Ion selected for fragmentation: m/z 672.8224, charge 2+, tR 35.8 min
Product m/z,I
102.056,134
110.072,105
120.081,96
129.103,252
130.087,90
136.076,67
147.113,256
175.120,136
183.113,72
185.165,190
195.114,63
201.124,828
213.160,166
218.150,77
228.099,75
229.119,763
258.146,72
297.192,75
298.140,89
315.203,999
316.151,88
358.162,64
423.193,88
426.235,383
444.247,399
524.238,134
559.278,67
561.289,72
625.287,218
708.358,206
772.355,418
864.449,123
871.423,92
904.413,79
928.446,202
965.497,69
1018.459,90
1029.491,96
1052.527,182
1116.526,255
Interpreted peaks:
201.124 a2
229.119 b2
772.355 y6
147.113 y1
1116.526 y10
129.103 y1-H2O
625.287 y5
708.358 y6-CH4SO
928.446 y8
1052.527 y10-CH4SO
102.056 immonium E
524.238 y4
864.449 y8-CH4SO
120.081 immonium F
1029.491 y9
871.423 y7
130.087 y1-NH3
298.140 b3-H2O
423.193 y3
316.151 b3
258.146 y2-H2O
561.289 y5-CH4SO
965.497 y9-CH4SO
Peptide: VESTGVFTTM(+15.99)EK
Probability correct: 99%
Also possible: nothing close
PTMs: oxidation on M10
Mass error: +1.8 ppm
Backbone bonds with an ion: 9 of 11
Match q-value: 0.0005
Source protein: Glyceraldehyde-3-phosphate dehydrogenase (GAPDH, P04406)
Location: 96-107
Neutral mass: 1343.630 Da
Specificity: one end was not made by the enzyme
Order not fixed by the main ion series: V1-E2, M10-E11

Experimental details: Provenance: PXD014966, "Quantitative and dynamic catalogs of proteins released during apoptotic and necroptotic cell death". The sample analysed here came from Homo sapiens. Digestion of the proteins employed trypsin. Fragmentation = HCD.